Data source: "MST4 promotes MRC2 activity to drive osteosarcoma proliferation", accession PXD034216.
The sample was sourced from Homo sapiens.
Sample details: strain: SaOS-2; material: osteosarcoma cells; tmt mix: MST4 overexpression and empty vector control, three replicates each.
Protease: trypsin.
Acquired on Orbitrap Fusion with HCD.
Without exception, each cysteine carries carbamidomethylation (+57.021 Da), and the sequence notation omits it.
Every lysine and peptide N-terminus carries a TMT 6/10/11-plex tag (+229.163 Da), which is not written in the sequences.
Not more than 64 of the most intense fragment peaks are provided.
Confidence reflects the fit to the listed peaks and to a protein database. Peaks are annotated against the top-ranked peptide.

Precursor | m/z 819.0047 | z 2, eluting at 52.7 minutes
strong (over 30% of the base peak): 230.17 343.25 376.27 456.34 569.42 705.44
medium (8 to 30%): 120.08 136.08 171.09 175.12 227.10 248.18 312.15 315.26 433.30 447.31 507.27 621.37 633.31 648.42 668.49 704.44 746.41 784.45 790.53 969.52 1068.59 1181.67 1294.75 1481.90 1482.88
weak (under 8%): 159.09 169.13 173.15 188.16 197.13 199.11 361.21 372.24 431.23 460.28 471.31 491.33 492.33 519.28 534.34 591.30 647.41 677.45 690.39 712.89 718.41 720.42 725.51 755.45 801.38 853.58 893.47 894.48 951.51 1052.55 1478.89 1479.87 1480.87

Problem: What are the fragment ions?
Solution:
376.27	y1 +K
433.30	y2 +G
534.34	y3 +T
621.37	y4 +S
784.45	y5 +Y
969.52	y7 +GQ
1068.59	y8 +V
1181.67	y9 +L
1294.75	y10 +L
343.25	b1 +I
456.34	b2 +L
569.42	b3 +L
668.49	b4 +V
725.51	b5 +G
853.58	b6 +Q
894.48	y6-H2O
951.51	y7-H2O
315.26	a1
136.08	immonium Y
230.17	intact tag

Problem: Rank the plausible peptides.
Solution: ILLVGQYSTGK, very high

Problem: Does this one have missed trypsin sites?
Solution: No missed cleavages.

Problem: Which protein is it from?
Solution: EH domain-containing protein 4 (EHD4, Q9H223), residues 64 to 74.